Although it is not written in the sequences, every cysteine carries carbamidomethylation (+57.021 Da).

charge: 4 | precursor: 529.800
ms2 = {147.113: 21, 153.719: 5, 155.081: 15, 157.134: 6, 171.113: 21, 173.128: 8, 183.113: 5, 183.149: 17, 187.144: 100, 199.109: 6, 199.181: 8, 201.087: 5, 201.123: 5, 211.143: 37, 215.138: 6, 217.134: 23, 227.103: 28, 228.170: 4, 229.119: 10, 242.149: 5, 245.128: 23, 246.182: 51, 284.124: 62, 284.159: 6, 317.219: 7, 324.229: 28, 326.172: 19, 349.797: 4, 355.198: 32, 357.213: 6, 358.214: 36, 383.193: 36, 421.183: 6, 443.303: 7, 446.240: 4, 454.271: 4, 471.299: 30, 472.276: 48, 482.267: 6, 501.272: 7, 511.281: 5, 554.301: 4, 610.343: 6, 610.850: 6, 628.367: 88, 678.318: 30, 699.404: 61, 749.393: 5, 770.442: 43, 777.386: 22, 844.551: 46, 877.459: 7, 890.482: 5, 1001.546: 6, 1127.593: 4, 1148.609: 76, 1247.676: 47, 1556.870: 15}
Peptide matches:
- FPLIPGHETVGVVAAVGPEVK - 0.99
Calculated mass: 2115.1728 Da
Backbone bonds with an ion: 12 of 20
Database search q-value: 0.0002
Organism: Verticillium dahliae
Neutral mass: 2115.171 Da
Explained peaks: 147.113 y1+, 155.081 int(PG), 171.113 int(VA), 173.128 int(TV-CO), 183.113 int(TV-H2O), 183.149 int(PL-CO), 199.109 int(PE-CO), 201.123 int(TV), 211.143 int(PL), 217.134 a2+, 227.103 int(PE), 228.170 y2-H2O+, 229.119 int(EV), 242.149 int(VAA), 245.128 b2+, 246.182 y2+, 284.124 int(GPE), 324.229 int(PLI), 326.172 int(PEV), 357.213 y3-H2O+, 358.214 b3+, 383.193 int(VGPE), 421.183 int(PGHE), 443.303 a4+, 446.240 b8++, 454.271 y4-H2O+, 471.299 b4+, 472.276 y4+, 628.367 y6+, 699.404 y7+, 770.442 y8+, 1148.609 b11+, 1247.676 b12+

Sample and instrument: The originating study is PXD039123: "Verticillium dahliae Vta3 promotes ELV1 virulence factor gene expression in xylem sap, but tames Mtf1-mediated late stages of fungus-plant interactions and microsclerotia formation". Sample species: Verticillium dahliae JR2. Sample conditions: strain: JR2; material: mycelium; medium: potato dextrose medium; time: 5 days growth; extract: GFP-Trap pull-down eluate. Proteins were digested with trypsin. Instrument of acquisition: Q Exactive HF. Fragment m/z values are singly charged equivalents where a charge could be assigned, and as recorded otherwise.